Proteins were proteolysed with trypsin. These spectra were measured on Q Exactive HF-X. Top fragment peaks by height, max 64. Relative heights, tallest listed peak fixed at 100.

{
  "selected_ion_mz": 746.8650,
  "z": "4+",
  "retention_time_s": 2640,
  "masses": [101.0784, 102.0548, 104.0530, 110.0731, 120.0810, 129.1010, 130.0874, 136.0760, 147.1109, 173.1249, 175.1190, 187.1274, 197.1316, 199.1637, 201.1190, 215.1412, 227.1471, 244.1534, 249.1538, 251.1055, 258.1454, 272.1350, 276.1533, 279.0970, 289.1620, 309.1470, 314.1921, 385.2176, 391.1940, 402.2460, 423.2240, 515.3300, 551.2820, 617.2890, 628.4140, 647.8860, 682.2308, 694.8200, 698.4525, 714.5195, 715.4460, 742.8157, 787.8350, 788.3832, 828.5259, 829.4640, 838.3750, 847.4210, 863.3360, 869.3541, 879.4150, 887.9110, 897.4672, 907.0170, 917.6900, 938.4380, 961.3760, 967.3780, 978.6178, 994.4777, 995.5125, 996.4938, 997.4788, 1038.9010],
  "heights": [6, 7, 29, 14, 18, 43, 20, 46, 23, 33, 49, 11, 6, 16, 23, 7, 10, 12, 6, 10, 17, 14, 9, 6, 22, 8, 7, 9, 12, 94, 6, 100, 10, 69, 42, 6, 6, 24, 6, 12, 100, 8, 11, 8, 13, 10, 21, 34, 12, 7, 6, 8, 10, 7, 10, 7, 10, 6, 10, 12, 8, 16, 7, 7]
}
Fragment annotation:
102.0548 → imm(E)
110.0731 → imm(H)
120.0810 → imm(F)
136.0760 → imm(Y)
175.1190 → y1
215.1412 → b2
258.1454 → internal VTG
694.8200 → y10++
838.3750 → y13++
847.4210 → y6
879.4150 → b8-H2O
887.9110 → y14++
938.4380 → y15++
996.4938 → b9
Top hit: LTESEHTVVLTVTGEPC[Carbamidomethyl]HFPFQYHR - highly likely
Intensity explained: 23%
Observed mass: 2983.431 Da
Stretches of unproven order: L1-T2, E3-V9, T13-E15, P16-F19, P20-H24